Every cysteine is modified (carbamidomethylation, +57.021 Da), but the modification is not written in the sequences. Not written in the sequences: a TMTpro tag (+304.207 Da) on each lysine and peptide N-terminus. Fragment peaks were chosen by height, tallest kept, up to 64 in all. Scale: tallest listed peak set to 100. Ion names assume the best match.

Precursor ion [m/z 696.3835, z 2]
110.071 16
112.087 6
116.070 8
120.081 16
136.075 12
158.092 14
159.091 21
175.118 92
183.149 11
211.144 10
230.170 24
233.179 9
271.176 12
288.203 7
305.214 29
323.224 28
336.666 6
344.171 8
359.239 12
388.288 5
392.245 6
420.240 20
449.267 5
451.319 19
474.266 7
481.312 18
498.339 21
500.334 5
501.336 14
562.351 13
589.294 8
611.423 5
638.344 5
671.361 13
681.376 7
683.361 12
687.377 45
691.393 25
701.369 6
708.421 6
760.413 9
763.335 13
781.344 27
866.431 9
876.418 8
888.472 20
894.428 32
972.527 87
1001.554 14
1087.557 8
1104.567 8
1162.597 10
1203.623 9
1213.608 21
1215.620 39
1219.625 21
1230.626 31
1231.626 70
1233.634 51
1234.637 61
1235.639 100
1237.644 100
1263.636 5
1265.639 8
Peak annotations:
175.118	y1 +R
288.203	y2 +L
498.339	y4 +PI
611.423	y5 +L
972.527	y9
420.240	b1 +D
781.344	b5
894.428	b6 +L
1104.567	b8 +PI
158.092	y1-NH3
271.176	y2-NH3
481.312	y4-NH3
763.335	b5-H2O
876.418	b6-H2O
392.245	a1
449.267	a2
866.431	a6
687.377	precursor-H2O++
112.087	imm R-NH3
305.214	cleaved tag
Ranked matches:
* DGGCSLPILR	99%
Calculated mass: 1390.7563 Da
Explained intensity: 34%
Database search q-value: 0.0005
Species: Homo sapiens
Neutral mass: 1390.752 Da

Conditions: This sample is of Homo sapiens origin. The digestion used trypsin. MS instrument: Orbitrap Exploris 480 | fragmentation: HCD.